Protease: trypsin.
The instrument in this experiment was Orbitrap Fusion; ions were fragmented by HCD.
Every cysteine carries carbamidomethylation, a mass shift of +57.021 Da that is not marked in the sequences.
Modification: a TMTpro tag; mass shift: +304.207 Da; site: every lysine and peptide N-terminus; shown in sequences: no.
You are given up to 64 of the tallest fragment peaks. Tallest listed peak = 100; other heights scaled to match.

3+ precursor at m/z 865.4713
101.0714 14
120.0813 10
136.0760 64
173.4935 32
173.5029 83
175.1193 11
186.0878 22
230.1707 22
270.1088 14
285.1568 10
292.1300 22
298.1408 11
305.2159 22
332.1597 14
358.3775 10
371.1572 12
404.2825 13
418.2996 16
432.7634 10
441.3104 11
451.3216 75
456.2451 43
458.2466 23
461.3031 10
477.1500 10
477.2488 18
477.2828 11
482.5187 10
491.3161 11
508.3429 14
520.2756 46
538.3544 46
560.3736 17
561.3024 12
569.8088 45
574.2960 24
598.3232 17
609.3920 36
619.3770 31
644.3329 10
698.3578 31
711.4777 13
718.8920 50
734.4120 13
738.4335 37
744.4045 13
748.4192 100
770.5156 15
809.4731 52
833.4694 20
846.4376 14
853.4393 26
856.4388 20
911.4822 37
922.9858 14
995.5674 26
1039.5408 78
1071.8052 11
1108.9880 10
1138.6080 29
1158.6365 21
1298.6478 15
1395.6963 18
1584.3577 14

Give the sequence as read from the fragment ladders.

Converting the precursor at m/z 865.4713 (3+) to neutral mass gives 2593.392 Da.

The y-ion series, read from the C-terminus, with a start of 19.018 (water plus a proton):
y1 451.3216: +432.3038 = K(+304.21)
y2 538.3544: +87.0328 = S
y3 609.3920: +71.0376 = A
y4 738.4335: +129.0415 = E
y5 809.4731: +71.0396 = A
y 995.5674: +186.0943 = a gap that fits W, or S + V (order open)
y 1158.6365: +163.0691 = Y
MH+ - last y ion: 1435.76 = residues left unassigned

b series from the N-terminal end, starting value H+ (1.007):
b2 491.3161: +490.3088 = a gap that fits S + V, after taking off the terminal +304.21 (order open)
b3 619.3770: +128.0609 = Q
b4 748.4192: +129.0422 = E
b5 911.4822: +163.0630 = Y
b6 1039.5408: +128.0586 = Q
b7 1138.6080: +99.0672 = V

b 1138.6080 plus y 1158.6365 differs from the neutral mass plus two protons by 298.16 = residues left unassigned

These singly charged ions give only part of the sequence: (490.3088 Da)QEYQV(298.16 Da)Y(186.0943 Da)AEASK.

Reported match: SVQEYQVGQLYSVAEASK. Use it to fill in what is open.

(tmtpro)-SV accounts for the 490.3088 gap (calc. 490.308).
GQL accounts for the 298.16 gap (calc. 298.164).
SV accounts for the 186.0943 gap (calc. 186.100).
The peptide's calculated mass is 2593.388 Da.

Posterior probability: 99%
Labelled peaks: 748.42 is b4; 1039.54 is b6; 451.32 is y1; 136.08 is imm Y; 809.47 is y5; 538.35 is y2; 738.43 is y4; 911.48 is b5; 609.39 is y3; 619.38 is b3; 1138.61 is b7; 995.57 is y7; 305.22 is intact tag; 186.09 is int(GQ); 292.13 is int(YQ); 1158.64 is y8; 833.47 is y13-18^2; 101.07 is imm Q; 491.32 is b2; 285.16 is int(QVG)